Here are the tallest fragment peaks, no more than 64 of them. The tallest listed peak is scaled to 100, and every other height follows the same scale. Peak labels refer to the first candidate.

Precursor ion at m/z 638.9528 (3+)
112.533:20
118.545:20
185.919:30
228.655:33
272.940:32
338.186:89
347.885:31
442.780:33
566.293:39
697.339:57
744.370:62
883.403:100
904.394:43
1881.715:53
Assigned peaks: {"y2": 338.186, "y4": 566.293, "y5": 697.339, "y7": 883.403, "b7": 744.370, "b8": 904.394}
Match: GRQVSSEC(cam)QGEMLDYR
Est. probability: 90%
Other contenders: none in contention
Mods: carbamidomethylation on C8
Formula: C76H123N25O29S2
Cleavages seen: 6 of 15
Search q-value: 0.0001
Protein: Golgi apparatus protein 1 (GLG1, Q92896)
Residues: 412-427
Organism: Homo sapiens
Neutral mass: 1913.837 Da

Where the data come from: Organism(s): Homo sapiens. The sample: strain: HAP1; material: cells; genotype: ADO knockout, transfected with JUNB-FLAG plasmid; health: chronic myelogenous leukemia derived cell line; treatment: non-targeting control siRNA; dose: 25 nM siRNA; medium: IMDM; extract: JUNB-FLAG immunoprecipitation (Flag-Trap), Arg-C digest. Spectra from Orbitrap Eclipse, fragmentation method HCD.